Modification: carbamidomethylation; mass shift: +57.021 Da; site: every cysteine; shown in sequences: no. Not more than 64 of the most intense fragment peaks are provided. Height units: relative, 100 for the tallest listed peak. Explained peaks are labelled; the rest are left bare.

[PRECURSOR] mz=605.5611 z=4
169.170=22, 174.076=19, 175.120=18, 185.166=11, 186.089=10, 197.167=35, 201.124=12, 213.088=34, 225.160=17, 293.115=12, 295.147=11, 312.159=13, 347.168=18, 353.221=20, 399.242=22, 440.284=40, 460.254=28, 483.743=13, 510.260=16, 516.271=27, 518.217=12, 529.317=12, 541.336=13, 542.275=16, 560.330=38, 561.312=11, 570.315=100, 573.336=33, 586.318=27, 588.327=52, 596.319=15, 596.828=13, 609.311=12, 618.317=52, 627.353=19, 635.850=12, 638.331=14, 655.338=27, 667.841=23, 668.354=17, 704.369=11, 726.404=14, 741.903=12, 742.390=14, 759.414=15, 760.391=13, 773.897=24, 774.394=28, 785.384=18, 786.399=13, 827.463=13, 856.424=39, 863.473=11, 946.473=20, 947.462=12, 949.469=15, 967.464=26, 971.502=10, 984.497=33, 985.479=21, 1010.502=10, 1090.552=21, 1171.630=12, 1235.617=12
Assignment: no peptide assigned

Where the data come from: Source species: Homo sapiens. Sample conditions: material: kidney biopsy, formalin-fixed paraffin-embedded; clinical group: focal segmental glomerulosclerosis (children). Proteolysis: trypsin. The peptide ions were fragmented by HCD; the mass spectrometer was Q Exactive HF.